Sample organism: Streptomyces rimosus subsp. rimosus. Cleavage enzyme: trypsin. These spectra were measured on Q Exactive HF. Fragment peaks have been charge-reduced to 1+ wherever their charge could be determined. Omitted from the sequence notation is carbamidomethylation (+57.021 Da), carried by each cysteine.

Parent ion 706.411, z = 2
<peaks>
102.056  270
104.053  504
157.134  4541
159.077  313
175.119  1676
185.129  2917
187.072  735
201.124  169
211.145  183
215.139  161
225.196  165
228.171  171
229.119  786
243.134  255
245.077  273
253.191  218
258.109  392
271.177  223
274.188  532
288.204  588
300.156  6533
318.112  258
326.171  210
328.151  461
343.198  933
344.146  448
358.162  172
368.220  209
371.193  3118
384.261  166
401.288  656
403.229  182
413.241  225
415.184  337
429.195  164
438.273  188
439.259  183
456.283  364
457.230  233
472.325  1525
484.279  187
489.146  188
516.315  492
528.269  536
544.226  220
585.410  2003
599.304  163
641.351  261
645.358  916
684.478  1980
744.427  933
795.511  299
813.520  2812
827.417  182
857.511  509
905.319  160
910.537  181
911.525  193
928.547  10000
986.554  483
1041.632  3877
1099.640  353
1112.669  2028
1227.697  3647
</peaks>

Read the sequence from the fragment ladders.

The precursor is at m/z 706.411, its charge is 2+, and its neutral mass is 1410.807 Da.

y-ion series, C-terminus onward, starting at 19.018 (water plus a proton):
y1 175.119: +156.101 = R
y2 288.204: +113.085 = L/I
y3 401.288: +113.084 = L/I
y4 472.325: +71.037 = A
y5 585.410: +113.085 = L/I
y6 684.478: +99.068 = V
y7 813.520: +129.042 = E
y8 928.547: +115.027 = D
y9 1041.632: +113.085 = L/I
y10 1112.669: +71.037 = A
y11 1227.697: +115.028 = D
Last y ion to whole peptide (MH+): 184.12 = perhaps A + L/I (order unknown)

b series, read from the N-terminus, starting from a proton (1.007):
b2 185.129: +184.122 = perhaps A + L/I (order unknown)
b3 300.156: +115.027 = D
b4 371.193: +71.037 = A
b5 484.279: +113.086 = L/I
b6 599.304: +115.025 = D
b8 827.417: +228.113 = perhaps D + L/I, or E + V, or M + P (order unknown)

These singly charged ions give only part of the sequence: <gap 184.122>DALDEVLALLR. Read L as L or I.

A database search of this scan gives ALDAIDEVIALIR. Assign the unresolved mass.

AL accounts for the 184.122 gap (calc. 184.121).
The peptide's calculated mass is 1410.808 Da.

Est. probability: 0.99
Explained peaks:
mz,ion
102.056,imm(E)
157.134,a2+
159.077,DA-CO internal
175.119,y1+
185.129,b2+
187.072,DA internal
201.124,LD-CO internal
229.119,LD internal
245.077,DE internal
271.177,y2-NH3+
288.204,y2+
300.156,b3+
343.198,a4+
344.146,DEV internal
358.162,IDE internal
371.193,b4+
384.261,y3-NH3+
401.288,y3+
413.241,LDAI internal
415.184,DAID internal
456.283,a5+
457.230,IDEV internal
472.325,y4+
484.279,b5+
585.410,y5+
599.304,b6+
684.478,y6+
795.511,y7-H2O+
813.520,y7+
827.417,b8+
910.537,y8-H2O+
911.525,y8-NH3+
928.547,y8+
1041.632,y9+
1112.669,y10+
1227.697,y11+